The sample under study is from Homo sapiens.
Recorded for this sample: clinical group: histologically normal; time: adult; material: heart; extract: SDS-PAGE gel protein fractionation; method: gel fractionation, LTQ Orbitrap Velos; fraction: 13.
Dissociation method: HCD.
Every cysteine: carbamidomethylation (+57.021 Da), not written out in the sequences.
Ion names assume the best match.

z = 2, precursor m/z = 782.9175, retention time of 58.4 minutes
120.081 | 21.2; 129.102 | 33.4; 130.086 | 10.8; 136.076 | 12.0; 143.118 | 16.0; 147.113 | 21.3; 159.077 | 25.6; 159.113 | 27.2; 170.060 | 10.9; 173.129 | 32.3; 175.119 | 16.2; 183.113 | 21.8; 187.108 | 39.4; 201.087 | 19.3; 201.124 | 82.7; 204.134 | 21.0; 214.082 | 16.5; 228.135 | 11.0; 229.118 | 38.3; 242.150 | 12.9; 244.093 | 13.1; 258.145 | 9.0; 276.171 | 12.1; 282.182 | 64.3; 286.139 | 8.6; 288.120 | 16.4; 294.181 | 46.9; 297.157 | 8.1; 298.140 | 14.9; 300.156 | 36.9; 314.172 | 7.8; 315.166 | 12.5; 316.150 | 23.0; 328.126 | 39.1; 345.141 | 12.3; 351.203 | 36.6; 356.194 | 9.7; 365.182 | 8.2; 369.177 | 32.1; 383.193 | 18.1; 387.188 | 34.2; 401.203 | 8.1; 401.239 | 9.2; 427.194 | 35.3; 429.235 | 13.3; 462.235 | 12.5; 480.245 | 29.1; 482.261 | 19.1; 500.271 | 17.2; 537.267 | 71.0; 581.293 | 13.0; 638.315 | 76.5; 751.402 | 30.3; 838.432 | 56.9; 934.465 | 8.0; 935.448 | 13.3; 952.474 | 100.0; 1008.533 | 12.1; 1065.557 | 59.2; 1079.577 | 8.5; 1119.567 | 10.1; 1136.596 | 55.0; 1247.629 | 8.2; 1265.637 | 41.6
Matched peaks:
  120.08 F immonium
  159.08 int(TG)
  173.13 a2
  183.11 b2-18
  187.11 y2-17
  201.09 int(EA)
  201.12 b2
  204.13 y2
  228.14 int(LN)
  229.12 int(VE)
  276.17 int(FK)
  282.18 b3-18
  288.12 int(TGE)
  297.16 int(LNS-18)
  298.14 int(SVE-18)
  300.16 int(VEA)
  314.17 int(EAL)
  315.17 int(LNS)
  316.15 int(SVE)
  351.20 y3
  387.19 int(SVEA)
  401.20 int(LTGE)
  401.24 a4
  429.24 b4
  462.24 y4-18
  480.25 y4
  482.26 b5-18
  500.27 b5
  537.27 y5
  638.32 y6
  751.40 y7
  838.43 y8
  934.47 y9-18
  935.45 y9-17
  952.47 y9
  1065.56 y10
  1119.57 y11-17
  1136.60 y11
  1247.63 y12-18
  1265.64 y12
ID: LSVEALNSLTGEFKG - 99%
Mods: none
Elemental formula: C69H113N17O24
Theoretical neutral mass: 1563.8144 Da
Source protein: Creatine kinase M-type (CKM, P06732)
Organism: Homo sapiens